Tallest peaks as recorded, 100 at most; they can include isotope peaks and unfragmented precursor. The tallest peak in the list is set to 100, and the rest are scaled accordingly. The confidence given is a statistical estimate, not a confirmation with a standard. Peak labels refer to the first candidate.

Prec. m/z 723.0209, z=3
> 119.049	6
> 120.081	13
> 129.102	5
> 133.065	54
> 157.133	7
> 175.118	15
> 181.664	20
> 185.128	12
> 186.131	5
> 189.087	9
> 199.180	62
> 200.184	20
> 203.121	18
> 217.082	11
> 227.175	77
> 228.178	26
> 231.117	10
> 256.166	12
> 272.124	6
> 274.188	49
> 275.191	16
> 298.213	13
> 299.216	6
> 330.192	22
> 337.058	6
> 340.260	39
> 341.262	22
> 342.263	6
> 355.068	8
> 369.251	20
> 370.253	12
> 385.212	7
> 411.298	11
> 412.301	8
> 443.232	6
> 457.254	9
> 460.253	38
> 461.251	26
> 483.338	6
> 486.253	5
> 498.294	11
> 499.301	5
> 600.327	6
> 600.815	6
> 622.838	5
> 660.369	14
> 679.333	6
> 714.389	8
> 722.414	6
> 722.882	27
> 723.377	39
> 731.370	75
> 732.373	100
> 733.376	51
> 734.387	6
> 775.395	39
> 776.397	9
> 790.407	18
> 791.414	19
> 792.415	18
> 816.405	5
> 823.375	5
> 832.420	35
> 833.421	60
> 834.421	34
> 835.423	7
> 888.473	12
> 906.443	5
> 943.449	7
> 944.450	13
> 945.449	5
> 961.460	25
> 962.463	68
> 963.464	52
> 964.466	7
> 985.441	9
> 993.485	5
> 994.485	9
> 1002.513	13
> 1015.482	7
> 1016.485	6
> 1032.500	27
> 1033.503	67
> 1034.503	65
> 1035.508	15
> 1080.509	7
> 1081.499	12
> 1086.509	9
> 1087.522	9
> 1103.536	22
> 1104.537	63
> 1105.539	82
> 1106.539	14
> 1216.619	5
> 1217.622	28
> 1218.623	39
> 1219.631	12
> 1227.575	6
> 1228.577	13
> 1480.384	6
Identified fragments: y1 (175.118), y4 (460.253), y6 (660.369), y7 (775.395), y8 (888.473), y9 (1002.513), b2 (231.117), y4-NH3 (443.232), a2 (203.121), immonium F (120.081), y7 isotope (776.397)
Leading candidate: MVASTSAFGANQNIDTVPTSR
Reliability: 90%
Modified residues: none; Chemical formula: C90H147N27O33S; Backbone bonds with an ion: 7 of 20; Source protein: Uncharacterized protein (Rv1874, O07755); Protein positions: 199-219; Species: Mycobacterium tuberculosis; Neutral mass: 2166.041 Da
Probably mixed in: LLLAAETPTSGDVR, 2+, precursor 721.90. Ions: b2 (227.175), y2 (274.188), b3 (340.260), b4 (411.298), y7 (731.370), y8 (832.420), y9 (961.460), y10 (1032.500), y11 (1103.536), y12 (1216.619)

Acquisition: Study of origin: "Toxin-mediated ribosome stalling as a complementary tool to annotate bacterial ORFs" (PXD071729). The biological material was derived from Mycobacterium tuberculosis H37Rv. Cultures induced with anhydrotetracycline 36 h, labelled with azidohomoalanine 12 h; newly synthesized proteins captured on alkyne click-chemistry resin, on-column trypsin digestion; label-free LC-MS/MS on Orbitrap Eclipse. Proteolysis: trypsin. Acquired on Orbitrap Eclipse.